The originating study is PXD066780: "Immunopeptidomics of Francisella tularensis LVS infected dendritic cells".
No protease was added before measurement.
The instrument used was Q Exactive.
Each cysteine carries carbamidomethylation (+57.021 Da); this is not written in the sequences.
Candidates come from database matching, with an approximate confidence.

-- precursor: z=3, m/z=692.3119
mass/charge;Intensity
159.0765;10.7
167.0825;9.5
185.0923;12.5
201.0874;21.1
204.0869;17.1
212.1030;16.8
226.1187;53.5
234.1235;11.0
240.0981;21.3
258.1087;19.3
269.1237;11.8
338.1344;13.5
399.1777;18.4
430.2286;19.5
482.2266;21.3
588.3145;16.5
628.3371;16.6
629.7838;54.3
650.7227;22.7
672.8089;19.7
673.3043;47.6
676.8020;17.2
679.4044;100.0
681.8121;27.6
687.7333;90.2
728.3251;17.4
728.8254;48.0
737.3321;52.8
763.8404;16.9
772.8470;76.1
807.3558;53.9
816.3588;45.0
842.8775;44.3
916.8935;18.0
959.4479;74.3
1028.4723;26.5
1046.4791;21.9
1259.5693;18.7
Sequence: NFHQRFESPDSQASAEQP
Confidence in the match: 90%
PTMs: none | Theoretical neutral mass: 2073.9140 Da | Mass error: -0.1 ppm | Cleavages seen: 8 of 17 | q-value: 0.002 | Organism: Mus musculus | Precursor neutral mass: 2073.914 Da | Order not shown by the fragments: N1-H3, Q4-E7, P9-D10, A15-P18
Annotation:
b13^2 772.85
b7 959.45
b10^2 629.78
b14-H2O^2 807.36
y2-H2O 226.12
b12^2 737.33
b11^2 673.30
b14^2 816.36
b15-H2O^2 842.88
b8-H2O 1028.47
b8 1046.48
internal-EQ-H2O 240.10
internal-AE 201.09
internal-EQ 258.11
b3 399.18
b12-H2O^2 728.33
b13-H2O^2 763.84
internal-SP 185.09
a2 234.12
internal-AS 159.08
internal-SP-H2O 167.08